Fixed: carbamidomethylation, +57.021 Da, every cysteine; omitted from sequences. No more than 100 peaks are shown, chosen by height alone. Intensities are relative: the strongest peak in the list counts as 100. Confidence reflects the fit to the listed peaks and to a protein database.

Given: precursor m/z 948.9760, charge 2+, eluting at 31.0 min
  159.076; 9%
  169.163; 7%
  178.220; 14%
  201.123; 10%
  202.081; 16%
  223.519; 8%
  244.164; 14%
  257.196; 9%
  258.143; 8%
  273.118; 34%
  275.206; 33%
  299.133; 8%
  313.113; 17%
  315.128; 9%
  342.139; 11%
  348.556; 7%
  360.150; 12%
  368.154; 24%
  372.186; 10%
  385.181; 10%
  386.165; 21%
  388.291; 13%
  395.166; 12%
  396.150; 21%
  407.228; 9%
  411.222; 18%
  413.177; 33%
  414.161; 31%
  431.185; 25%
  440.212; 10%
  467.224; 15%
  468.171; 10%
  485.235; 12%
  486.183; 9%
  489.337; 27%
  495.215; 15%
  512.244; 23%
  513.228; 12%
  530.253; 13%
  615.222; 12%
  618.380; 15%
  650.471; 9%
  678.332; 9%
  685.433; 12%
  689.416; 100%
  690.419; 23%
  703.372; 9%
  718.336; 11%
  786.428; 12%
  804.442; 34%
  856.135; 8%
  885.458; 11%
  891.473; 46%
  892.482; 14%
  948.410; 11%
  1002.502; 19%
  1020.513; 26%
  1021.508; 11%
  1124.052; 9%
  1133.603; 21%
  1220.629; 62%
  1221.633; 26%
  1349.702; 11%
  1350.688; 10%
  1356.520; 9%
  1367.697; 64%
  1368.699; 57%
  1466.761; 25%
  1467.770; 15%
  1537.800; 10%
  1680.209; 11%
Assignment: TGNSAVFSLESN[Deamidated]AETLKK [0.99]
PTMs: deamidation on N12; Molecular formula: C81H133N21O31; Mass error: -5.4 ppm; Explained intensity: 69%; Backbone bonds with an ion: 15 of 17; Protein: Aldose 1-epimerase (Fjoh_3438, A5FEB3)
Fragment assignments: b2 = 159.076, SL internal = 201.123, NS internal = 202.081, y2-H2O = 257.196, SAV internal = 258.143, b3 = 273.118, y2 = 275.206, b4-H2O = 342.139, b4 = 360.150, NSAV internal = 372.186, y3 = 388.291, b5-H2O = 413.177, b5-NH3 = 414.161, b5 = 431.185, y4 = 489.337, b6-H2O = 512.244, b6-NH3 = 513.228, b6 = 530.253, y5 = 618.380, y6 = 689.416, y6 isotope = 690.419, y7-H2O = 786.428, y7 = 804.442, y8 = 891.473, y8 isotope = 892.482, y9-H2O = 1002.502, y9 = 1020.513, y9 isotope = 1021.508, y10 = 1133.603, y11 = 1220.629, y11 isotope = 1221.633, y12 = 1367.697, y12 isotope = 1368.699, y13 = 1466.761, y13 isotope = 1467.770, y14 = 1537.800

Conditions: Sample organism: Flavobacterium johnsoniae UW101. The digest was prepared with trypsin. MS used: Orbitrap Fusion Lumos.